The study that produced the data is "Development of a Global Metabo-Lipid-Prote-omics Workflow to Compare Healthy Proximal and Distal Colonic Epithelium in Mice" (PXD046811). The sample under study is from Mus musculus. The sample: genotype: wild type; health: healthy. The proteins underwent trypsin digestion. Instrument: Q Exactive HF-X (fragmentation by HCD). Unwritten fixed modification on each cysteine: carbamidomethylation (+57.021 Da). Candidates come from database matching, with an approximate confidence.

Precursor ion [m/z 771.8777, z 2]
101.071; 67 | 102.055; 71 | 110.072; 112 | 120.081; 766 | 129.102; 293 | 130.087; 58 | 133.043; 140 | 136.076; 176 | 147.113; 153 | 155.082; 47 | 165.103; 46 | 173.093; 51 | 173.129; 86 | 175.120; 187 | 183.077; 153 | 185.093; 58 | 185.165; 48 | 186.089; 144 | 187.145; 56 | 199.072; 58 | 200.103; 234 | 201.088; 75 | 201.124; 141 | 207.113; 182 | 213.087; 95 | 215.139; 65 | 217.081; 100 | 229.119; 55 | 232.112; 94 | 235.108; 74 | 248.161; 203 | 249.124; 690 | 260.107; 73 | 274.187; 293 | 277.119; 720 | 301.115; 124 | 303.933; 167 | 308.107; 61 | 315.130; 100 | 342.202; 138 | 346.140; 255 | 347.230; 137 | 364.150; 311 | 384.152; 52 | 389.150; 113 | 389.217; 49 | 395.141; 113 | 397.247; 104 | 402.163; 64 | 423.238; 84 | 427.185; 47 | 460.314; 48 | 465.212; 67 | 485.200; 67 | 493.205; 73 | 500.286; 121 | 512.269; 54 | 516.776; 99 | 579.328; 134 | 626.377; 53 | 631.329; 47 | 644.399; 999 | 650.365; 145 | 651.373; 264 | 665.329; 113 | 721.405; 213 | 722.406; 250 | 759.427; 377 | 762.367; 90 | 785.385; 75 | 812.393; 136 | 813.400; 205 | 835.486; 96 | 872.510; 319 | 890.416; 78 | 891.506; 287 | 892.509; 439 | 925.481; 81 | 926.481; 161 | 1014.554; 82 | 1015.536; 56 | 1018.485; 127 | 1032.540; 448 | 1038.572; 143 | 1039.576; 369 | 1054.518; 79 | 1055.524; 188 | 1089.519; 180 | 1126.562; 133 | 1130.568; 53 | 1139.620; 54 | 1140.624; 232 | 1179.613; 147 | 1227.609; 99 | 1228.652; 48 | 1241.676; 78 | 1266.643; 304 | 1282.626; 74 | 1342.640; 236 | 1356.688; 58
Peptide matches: {"FESFCLDPSLVTK": "99%"}
Modified residues: only the fixed ones | Elemental formula: C70H107N15O22S | Error: -1.8 ppm | Intensity explained: 43% | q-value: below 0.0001 | Species: Mus musculus
Peak assignments: 102.06 = immonium E, 120.08 = immonium F, 129.10 = y1-H2O, 130.09 = y1-NH3, 133.04 = immonium C(cam), 147.11 = y1, 248.16 = y2, 249.12 = a2, 277.12 = b2, 346.14 = b3-H2O, 347.23 = y3, 364.15 = b3, 389.15 = internal CLD, 395.14 = internal SFC, 397.25 = internal PSLV, 460.31 = y4, 493.21 = b4-H2O, 516.78 = y9²⁺, 644.40 = y6, 759.43 = y7, 872.51 = y8, 1032.54 = y9, 1179.61 = y10, 1266.64 = y11
Probably co-isolated: ANDTTFGLAAGVFTR (2+), giving 175.12 = y1, 186.09 = b2, 301.12 = b3, 402.16 = b4, 423.24 = y3, 579.33 = y5, 650.37 = y6, 721.41 = y7, 891.51 = y9, 1038.57 = y10, 1139.62 = y11